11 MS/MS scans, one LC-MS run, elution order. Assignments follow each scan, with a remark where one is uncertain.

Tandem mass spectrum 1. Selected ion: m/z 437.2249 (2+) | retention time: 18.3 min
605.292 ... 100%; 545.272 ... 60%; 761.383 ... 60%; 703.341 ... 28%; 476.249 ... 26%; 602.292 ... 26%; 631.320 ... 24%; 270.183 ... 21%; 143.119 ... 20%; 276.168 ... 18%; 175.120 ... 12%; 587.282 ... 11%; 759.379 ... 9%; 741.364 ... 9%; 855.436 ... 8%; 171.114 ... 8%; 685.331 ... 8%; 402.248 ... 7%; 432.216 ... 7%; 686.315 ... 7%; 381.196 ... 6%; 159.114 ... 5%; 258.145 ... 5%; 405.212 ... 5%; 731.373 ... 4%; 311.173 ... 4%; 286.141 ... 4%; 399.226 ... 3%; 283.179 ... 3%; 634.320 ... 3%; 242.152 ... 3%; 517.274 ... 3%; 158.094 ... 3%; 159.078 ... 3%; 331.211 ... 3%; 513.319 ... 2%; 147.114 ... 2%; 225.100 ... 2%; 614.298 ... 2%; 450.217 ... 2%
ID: GLTGP[Oxidation]P[Oxidation]GSR
Estimated probability: 75%
Peak annotations: {"a2+": 143.119, "y1-NH3+": 158.094, "b2+": 171.114, "y1+": 175.120, "b4-H2O+": 311.173, "y5+": 545.272, "y6+": 602.292, "y7-H2O+": 685.331, "y7-NH3+": 686.315, "y7+": 703.341}

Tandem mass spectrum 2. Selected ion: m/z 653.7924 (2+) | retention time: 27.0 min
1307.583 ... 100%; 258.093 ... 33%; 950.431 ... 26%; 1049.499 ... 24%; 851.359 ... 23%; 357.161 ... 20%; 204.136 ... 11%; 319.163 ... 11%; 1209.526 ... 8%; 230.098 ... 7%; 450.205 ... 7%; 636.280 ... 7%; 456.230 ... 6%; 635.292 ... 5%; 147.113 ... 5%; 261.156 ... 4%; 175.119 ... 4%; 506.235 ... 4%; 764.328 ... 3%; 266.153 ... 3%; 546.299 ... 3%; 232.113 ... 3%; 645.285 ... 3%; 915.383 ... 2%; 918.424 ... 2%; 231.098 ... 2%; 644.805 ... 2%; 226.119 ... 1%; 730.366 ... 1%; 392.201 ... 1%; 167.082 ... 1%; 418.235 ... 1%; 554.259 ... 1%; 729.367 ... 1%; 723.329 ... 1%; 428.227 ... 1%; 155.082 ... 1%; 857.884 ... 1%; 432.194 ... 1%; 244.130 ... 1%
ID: PC[Carbamidomethyl]VVSEENMNK
Estimated probability: 99%
Calculated mass: 1305.5693 Da
Backbone bonds with an ion: 10 of 10
Organism: Homo sapiens
Peak annotations: {"y1+": 147.113, "a2+": 230.098, "y2-NH3+": 244.130, "b2+": 258.093, "y2+": 261.156, "b3+": 357.161, "y3+": 392.201, "b4+": 456.230, "y4+": 506.235, "y5+": 635.292, "p-NH3++": 645.285, "y6+": 764.328, "y7+": 851.359, "b8+": 915.383, "y8+": 950.431, "y9+": 1049.499, "y10+": 1209.526}

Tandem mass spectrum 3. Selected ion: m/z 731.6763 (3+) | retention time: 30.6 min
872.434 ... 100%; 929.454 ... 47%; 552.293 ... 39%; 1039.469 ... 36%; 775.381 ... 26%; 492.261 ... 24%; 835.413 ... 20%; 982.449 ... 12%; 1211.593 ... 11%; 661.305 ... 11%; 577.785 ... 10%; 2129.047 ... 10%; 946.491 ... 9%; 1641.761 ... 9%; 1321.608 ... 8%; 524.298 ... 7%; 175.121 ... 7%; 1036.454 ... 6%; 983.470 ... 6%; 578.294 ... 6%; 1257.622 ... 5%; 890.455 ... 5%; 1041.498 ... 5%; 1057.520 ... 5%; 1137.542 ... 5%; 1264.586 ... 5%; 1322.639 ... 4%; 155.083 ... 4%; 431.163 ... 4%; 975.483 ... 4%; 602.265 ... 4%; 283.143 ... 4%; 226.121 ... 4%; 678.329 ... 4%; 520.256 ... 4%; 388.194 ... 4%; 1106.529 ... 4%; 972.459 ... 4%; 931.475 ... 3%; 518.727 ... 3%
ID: RGPP[Oxidation]GAPGEM[Oxidation]GPQGPPGEP[Oxidation]GFR
Estimated probability: 65%
Peak annotations: {"internal GP": 155.083, "y1+": 175.121, "internal PQ": 226.121, "internal GPQ": 283.143, "y7++": 388.194, "internal PGEM[Oxidation]": 431.163, "y4+": 492.261, "y10-H2O++": 520.256, "a6+": 524.298, "b6+": 552.293, "y11++": 577.785, "b14++": 661.305, "y6+": 678.329, "y7+": 775.381, "b9+": 835.413, "y8+": 872.434, "y9+": 929.454, "b10+": 982.449, "b11+": 1039.469, "y10+": 1057.520, "y11-NH3+": 1137.542, "y12+": 1211.593, "b13+": 1264.586, "b14+": 1321.608, "y16+": 1641.761}

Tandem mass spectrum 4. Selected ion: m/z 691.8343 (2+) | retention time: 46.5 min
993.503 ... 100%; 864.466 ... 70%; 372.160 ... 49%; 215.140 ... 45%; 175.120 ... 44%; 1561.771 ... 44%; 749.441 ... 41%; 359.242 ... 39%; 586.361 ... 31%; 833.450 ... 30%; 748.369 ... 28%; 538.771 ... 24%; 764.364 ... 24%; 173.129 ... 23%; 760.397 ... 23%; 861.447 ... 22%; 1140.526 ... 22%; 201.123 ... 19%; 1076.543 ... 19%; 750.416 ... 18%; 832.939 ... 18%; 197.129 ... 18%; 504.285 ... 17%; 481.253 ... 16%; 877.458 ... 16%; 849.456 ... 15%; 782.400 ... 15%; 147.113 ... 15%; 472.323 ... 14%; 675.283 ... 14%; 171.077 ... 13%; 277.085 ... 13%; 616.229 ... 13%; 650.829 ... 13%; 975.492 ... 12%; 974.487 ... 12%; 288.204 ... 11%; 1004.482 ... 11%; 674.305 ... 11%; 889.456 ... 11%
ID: EIM[Oxidation]EN[Deamidated]YNIALR
Estimated probability: 98%
Calculated mass: 1381.6548 Da
Backbone bonds with an ion: 9 of 10
Peak annotations: {"y1+": 175.120, "a2+": 215.140, "internal M[Oxidation]E": 277.085, "y2+": 288.204, "y3+": 359.242, "b3-H2O+": 372.160, "y4+": 472.323, "y5+": 586.361, "b5-H2O+": 616.229, "y6+": 749.441, "y7+": 864.466, "y8-H2O+": 975.492, "y8+": 993.503, "y9-CH4SO+": 1076.543, "y9+": 1140.526}

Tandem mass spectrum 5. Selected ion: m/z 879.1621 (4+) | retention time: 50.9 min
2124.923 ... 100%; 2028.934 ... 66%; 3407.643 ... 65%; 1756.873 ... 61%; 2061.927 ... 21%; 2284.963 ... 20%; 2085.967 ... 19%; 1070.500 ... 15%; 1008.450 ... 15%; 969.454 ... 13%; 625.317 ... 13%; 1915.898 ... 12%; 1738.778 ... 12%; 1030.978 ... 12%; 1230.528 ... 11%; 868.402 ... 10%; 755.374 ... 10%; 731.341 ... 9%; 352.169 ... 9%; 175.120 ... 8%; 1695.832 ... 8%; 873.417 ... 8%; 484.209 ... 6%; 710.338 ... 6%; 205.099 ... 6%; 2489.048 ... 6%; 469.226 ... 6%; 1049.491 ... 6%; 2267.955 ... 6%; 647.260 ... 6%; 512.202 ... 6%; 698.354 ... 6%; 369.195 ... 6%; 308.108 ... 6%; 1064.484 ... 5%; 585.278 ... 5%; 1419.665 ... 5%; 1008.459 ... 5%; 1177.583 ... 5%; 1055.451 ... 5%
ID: GFP[Oxidation]GDAGLP[Oxidation]GPP[Oxidation]GFLGP[Oxidation]P[Oxidation]GPAGTP[Oxidation]GQIDC[Carbamidomethyl]DTDVKR
Estimated probability: 25%
Also possible: GFP[Oxidation]GDAGLP[Oxidation]GP[Oxidation]P[Oxidation]GFLGPP[Oxidation]GPAGTP[Oxidation]GQIDC[Carbamidomethyl]DTDVKR [5%]
Peak annotations (top candidate): {"y1+": 175.120, "b2+": 205.099, "y12++": 710.338, "b8+": 731.341, "y16++": 873.417, "y8+": 1008.450, "y12+": 1419.665, "y18+": 1915.898, "y19+": 2028.934, "y20+": 2085.967}

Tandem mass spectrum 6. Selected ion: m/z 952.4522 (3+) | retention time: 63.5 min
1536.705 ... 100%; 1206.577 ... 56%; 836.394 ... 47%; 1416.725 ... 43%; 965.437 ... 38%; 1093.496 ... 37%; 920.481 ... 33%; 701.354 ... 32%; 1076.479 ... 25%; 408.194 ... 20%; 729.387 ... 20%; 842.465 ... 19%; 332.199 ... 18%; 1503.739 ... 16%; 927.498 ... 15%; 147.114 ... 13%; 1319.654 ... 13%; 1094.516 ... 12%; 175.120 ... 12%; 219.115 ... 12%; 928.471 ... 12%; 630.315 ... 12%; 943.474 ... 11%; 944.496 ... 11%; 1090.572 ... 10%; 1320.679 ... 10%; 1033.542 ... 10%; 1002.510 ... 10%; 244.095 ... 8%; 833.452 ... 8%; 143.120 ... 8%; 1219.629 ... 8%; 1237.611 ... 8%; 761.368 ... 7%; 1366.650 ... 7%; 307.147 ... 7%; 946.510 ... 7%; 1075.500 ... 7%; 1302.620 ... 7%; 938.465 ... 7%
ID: none found

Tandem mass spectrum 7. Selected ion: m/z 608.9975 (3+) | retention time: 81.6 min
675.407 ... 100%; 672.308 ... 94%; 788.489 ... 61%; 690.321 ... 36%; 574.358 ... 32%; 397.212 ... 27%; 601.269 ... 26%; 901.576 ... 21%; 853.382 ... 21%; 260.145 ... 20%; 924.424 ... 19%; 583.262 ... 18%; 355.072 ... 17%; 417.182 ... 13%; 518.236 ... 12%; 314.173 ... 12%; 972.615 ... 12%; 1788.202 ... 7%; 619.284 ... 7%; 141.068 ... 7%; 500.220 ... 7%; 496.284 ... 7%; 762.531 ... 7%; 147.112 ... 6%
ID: [Carbamidomethyl]-MVETTAYALLTSLNLK
Estimated probability: 75%
Peak annotations: {"y1+": 147.112, "a2+": 260.145, "b3+": 417.182, "b4-H2O+": 500.220, "b4+": 518.236, "y5+": 574.358, "b5-H2O+": 601.269, "b5+": 619.284, "b6-H2O+": 672.308, "y6+": 675.407, "b6+": 690.321, "y7+": 788.489, "b7+": 853.382, "y8+": 901.576, "b8+": 924.424, "y9+": 972.615}

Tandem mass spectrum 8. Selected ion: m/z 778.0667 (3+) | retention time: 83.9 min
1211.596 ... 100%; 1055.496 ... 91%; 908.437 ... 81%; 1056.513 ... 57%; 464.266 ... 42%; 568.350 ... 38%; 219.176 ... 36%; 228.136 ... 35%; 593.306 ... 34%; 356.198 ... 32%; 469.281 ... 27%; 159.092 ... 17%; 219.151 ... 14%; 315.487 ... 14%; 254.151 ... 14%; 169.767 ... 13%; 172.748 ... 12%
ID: AK[Formyl]QIVWNGPVGVFEWEAFAR
Estimated probability: 35%
Also possible: [Formyl]-AKQIVWNGPVGVFEWEAFAR [5%]
Peak annotations (top candidate): {"imm(W)": 159.092, "b2+": 228.136, "internal GPV": 254.151, "b3+": 356.198, "y4+": 464.266, "b4+": 469.281, "b5+": 568.350, "y5+": 593.306, "y7+": 908.437, "y8+": 1055.496, "y10+": 1211.596}

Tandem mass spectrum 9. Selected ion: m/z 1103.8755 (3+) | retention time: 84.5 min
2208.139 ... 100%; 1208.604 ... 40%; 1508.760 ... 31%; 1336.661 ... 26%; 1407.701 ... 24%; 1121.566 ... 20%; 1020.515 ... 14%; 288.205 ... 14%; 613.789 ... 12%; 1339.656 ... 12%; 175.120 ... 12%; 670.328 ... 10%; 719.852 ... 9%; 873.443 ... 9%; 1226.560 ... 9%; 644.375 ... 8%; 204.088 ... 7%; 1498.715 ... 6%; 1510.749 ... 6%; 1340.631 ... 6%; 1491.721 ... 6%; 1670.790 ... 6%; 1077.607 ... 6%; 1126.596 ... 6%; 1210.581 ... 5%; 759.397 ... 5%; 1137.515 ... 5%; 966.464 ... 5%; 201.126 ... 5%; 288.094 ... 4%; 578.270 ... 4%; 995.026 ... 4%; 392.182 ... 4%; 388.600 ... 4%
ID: DLYMKN[Deamidated]GQGFALVYSITAQSTFNDLQDLR
Estimated probability: 85%
Also possible: DLYMKNGQ[Deamidated]GFALVYSITAQSTFNDLQDLR [5%]
Calculated mass: 3308.6023 Da
Backbone bonds with an ion: 16 of 28
Peak annotations (top candidate): {"y1+": 175.120, "a2+": 201.126, "y2+": 288.205, "b3+": 392.182, "b10++": 578.270, "b11++": 613.789, "y5+": 644.375, "b12++": 670.328, "b13++": 719.852, "y6+": 759.397, "y7+": 873.443, "y8+": 1020.515, "y9+": 1121.566, "b10-H2O+": 1137.515, "y10+": 1208.604, "b22-NH3++": 1210.581, "b11+": 1226.560, "y11+": 1336.661, "b12+": 1339.656, "y12+": 1407.701, "y13-NH3+": 1491.721, "y13+": 1508.760, "b15-H2O+": 1670.790}

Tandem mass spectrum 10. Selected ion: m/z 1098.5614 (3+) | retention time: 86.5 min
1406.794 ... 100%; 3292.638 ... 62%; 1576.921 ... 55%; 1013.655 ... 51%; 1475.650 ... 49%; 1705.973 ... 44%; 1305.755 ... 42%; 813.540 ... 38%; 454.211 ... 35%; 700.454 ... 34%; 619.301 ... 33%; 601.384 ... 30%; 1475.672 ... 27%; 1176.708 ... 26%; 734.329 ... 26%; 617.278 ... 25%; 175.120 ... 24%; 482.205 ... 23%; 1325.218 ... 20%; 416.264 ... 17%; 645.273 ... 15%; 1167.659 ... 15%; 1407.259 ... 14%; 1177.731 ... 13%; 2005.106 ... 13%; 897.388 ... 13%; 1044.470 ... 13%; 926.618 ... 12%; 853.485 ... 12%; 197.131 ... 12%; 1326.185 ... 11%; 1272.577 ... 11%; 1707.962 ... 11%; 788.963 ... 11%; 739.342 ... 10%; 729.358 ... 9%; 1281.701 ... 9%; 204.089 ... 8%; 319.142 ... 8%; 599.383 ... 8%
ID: YGGGFYSTQDTINAIEGLTEYSLLVK[Carbamidomethyl]QLR
Estimated probability: 90%
Calculated mass: 3292.6616 Da
Backbone bonds with an ion: 16 of 28
Organism: Homo sapiens
Peak annotations: {"y1+": 175.120, "internal GGGF": 319.142, "y3+": 416.264, "a5+": 454.211, "b5+": 482.205, "y4+": 601.384, "a6+": 617.278, "b6+": 645.273, "y5+": 700.454, "y13++": 788.963, "y6+": 813.540, "y14++": 853.485, "y7+": 926.618, "y8+": 1013.655, "y9+": 1176.708, "b12-H2O+": 1272.577, "y22++": 1281.701, "y10+": 1305.755, "y23++": 1325.218, "y11+": 1406.794, "b14+": 1475.650, "y13+": 1576.921, "y14+": 1705.973}

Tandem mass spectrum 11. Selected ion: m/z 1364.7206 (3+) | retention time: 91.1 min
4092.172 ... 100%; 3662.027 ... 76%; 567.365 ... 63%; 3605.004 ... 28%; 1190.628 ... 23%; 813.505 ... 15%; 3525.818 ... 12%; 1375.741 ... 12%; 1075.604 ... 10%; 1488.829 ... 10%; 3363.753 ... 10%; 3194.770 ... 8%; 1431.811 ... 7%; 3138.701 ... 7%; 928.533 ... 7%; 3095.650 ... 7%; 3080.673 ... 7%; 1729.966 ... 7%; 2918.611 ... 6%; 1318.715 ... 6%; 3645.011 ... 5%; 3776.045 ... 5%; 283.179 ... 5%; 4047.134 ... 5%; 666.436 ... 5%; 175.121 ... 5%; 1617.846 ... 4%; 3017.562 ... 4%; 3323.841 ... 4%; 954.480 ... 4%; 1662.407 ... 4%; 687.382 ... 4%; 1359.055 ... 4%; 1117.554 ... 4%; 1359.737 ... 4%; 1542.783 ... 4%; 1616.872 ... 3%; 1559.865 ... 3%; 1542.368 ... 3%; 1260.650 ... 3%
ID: WEDPGKQLYNVEATSYALLALLQLK[Carbamidomethyl]DFDFVPPVVR
Estimated probability: 30%
Peak annotations: {"y1+": 175.121, "internal PGK": 283.179, "y5+": 567.365, "y6+": 666.436, "internal PGKQLY": 687.382, "y7+": 813.505, "y8+": 928.533, "b8+": 954.480, "y9+": 1075.604, "b9+": 1117.554, "y10+": 1190.628, "p-NH3+++": 1359.055, "y11+": 1375.741, "y12+": 1488.829, "y13+": 1616.872, "y14+": 1729.966, "b26+": 3017.562, "y27+": 3138.701, "b30+": 3525.818, "y32-NH3+": 3645.011, "y32+": 3662.027, "p+": 4092.172}

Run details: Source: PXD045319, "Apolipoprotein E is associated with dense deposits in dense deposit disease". The sample was taken from Homo sapiens. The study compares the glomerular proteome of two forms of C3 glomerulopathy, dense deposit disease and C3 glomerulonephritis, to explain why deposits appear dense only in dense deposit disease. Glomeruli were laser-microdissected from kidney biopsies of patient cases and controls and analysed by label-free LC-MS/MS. Sample conditions: material: laser-microdissected glomeruli (FFPE kidney biopsy); clinical group: C3 glomerulonephritis. Proteolysis was carried out with trypsin.